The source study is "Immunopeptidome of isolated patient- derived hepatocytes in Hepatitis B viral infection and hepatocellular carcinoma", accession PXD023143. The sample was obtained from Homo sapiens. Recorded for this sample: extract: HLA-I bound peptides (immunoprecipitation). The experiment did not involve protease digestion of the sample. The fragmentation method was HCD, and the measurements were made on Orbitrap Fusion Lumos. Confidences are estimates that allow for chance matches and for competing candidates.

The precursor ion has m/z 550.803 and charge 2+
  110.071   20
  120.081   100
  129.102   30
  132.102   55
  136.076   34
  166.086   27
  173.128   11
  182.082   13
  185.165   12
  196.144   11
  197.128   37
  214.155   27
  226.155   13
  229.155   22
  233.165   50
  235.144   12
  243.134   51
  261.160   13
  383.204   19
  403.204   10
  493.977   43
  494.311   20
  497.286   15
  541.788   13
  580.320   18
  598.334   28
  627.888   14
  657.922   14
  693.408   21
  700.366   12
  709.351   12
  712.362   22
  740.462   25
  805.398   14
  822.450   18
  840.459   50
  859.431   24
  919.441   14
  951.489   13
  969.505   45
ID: FIVHTIEEI [0.99]
Molecular formula: C52H81N11O15; Bond coverage: 5 of 8; Neutral mass: 1099.591 Da; Residues the ladder does not order: F1-I2, V3-H4, I6-E7
What each peak is: y1+ (132.102) | b2+ (261.160) | b4+ (497.286) | b5+ (598.334) | b7+ (840.459) | b8+ (969.505) | y2-H2O+ (243.134) | b5-H2O+ (580.320) | b6-H2O+ (693.408) | b7-H2O+ (822.450) | b8-H2O+ (951.489) | a2+ (233.165) | imm(H) (110.071) | imm(F) (120.081)